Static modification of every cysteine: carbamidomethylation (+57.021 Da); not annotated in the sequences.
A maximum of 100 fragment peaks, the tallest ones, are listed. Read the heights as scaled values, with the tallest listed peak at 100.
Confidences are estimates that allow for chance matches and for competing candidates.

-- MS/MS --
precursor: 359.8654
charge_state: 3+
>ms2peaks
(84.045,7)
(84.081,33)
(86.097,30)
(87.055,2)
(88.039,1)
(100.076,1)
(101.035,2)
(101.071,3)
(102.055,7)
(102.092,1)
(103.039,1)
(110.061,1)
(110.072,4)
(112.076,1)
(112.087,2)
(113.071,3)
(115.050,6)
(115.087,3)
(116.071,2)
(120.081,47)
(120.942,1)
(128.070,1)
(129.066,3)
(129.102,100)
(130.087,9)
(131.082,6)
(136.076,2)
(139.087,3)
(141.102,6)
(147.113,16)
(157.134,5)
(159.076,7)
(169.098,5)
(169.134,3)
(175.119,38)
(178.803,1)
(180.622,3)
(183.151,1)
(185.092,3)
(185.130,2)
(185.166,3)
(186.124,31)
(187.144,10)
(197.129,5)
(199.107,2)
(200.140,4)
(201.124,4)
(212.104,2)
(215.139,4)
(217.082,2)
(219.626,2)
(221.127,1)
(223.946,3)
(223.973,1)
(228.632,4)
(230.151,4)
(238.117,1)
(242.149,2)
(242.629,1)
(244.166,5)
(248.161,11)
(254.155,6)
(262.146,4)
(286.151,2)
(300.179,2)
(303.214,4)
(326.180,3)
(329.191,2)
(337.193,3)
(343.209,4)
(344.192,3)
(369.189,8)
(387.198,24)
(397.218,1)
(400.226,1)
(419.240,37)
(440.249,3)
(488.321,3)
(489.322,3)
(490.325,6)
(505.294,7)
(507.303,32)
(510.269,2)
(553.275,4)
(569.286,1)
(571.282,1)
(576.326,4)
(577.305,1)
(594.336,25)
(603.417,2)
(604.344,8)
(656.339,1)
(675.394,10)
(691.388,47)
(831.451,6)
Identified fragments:
175.119 → y1 +R
303.214 → y2 +K
180.622 → y3++ +G
507.303 → y4 +F
254.155 → y4++
594.336 → y5 +S
691.388 → y6 +P
101.035 → b1 +(+43.01)-G
286.151 → b3 +KG
387.198 → b4 +T
242.629 → b5++ +P
571.282 → b6 +S
343.209 → y3-NH3
576.326 → y5-H2O
577.305 → y5-NH3
337.193 → y6-H2O++
831.451 → y8-H2O
212.104 → b2-NH3
369.189 → b4-H2O
553.275 → b6-H2O
84.081 → imm(K-NH3)
112.087 → imm(R-NH3)
120.081 → imm(F)
Likeliest peptide: (+43.01)-GKGTPSFGKR
Estimated confidence: very likely, 85%
Runners-up: none found
Calculated mass: 1076.5727 Da; Error: +1.6 ppm; Intensity explained: 40%; Backbone bonds with an ion: 8 of 9; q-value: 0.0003; Observed mass: 1076.574 Da

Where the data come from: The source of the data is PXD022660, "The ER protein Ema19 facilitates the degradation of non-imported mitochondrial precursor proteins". Species listed for the study: Chlamydomonas reinhardtii and Saccharomyces cerevisiae. Conditions of this sample: material: cell lysate; medium: full medium with 2% glucose; extract: GFP-Trap co-immunoprecipitation, on-bead tryptic digest. The peptides come from proteins digested with trypsin. Acquisition was done on Q Exactive HF. Fragment m/z values are singly charged equivalents where a charge could be assigned, and as recorded otherwise.